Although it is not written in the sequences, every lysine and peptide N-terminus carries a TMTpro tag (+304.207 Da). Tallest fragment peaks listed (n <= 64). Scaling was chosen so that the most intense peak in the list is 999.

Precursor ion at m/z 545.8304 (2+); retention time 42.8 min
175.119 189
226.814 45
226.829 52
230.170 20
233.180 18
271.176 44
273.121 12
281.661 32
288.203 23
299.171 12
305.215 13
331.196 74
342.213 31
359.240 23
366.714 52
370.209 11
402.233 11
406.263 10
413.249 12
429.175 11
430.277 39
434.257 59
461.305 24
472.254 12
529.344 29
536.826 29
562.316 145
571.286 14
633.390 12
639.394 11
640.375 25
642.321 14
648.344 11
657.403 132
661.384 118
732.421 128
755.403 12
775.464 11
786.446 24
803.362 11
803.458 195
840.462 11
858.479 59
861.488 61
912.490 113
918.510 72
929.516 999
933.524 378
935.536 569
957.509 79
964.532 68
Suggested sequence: EQVAALR
Reliability: confident
Mods: only the fixed ones; Elemental formula: C41[13C]7H84N12[15N]2O14; Explained intensity: 31%; Bond coverage: 6 of 6
Identified fragments:
175.119 189 y1
226.814 45 ?
226.829 52 ?
230.170 20 ?
233.180 18 ?
271.176 44 y2-NH3
273.121 12 ?
281.661 32 ?
288.203 23 y2
299.171 12 internal QVA
305.215 13 tag ion
331.196 74 ?
342.213 31 y3-NH3
359.240 23 y3
366.714 52 ?
370.209 11 internal QVAA
402.233 11 ?
406.263 10 a1
413.249 12 y4-NH3
429.175 11 ?
430.277 39 y4
434.257 59 b1
461.305 24 ?
472.254 12 ?
529.344 29 y5
536.826 29 parent-H2O²⁺
562.316 145 b2
571.286 14 ?
633.390 12 a3
639.394 11 ?
640.375 25 y6-NH3
642.321 14 ?
648.344 11 ?
657.403 132 y6
661.384 118 b3
732.421 128 b4
755.403 12 ?
775.464 11 a5
786.446 24 ?
803.362 11 ?
803.458 195 b5
840.462 11 ?
858.479 59 ?
861.488 61 ?
912.490 113 ?
918.510 72 ?
929.516 999 ?
933.524 378 ?
935.536 569 ?
957.509 79 ?
964.532 68 ?

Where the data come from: Cleavage enzyme: trypsin. Tandem mass spectra were obtained on Orbitrap Fusion Lumos.